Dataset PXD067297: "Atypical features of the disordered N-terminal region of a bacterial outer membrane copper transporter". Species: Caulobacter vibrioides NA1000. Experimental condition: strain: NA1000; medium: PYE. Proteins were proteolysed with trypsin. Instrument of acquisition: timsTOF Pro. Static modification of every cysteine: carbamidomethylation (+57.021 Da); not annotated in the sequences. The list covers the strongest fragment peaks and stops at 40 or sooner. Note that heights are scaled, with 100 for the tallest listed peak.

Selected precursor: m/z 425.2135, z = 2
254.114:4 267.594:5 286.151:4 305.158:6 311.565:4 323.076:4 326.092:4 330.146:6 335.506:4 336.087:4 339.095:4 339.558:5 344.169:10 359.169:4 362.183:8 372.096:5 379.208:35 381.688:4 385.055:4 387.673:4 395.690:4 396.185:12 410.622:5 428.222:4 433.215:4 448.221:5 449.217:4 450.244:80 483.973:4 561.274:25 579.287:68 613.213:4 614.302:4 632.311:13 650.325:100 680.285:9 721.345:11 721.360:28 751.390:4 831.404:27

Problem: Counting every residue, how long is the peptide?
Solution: 8 residues.

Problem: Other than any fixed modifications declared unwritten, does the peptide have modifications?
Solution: No.

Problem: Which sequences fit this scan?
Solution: QAAEAGFR
Estimated probability: 99%

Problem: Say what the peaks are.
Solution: 650.325: y6, 450.244: y4, 579.287: y5, 379.208: y3, 721.360: y7, 561.274: y5-H2O, 632.311: y6-H2O, 362.183: y3-NH3, 305.158: y2-NH3, 433.215: y4-NH3, 254.114: b3-NH3

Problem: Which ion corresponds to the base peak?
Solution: m/z 650.325 corresponds to y6, i.e. the last 6 residues (AEAGFR), charge 1+.

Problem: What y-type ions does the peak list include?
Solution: y3, y4, y5, y6 and y7.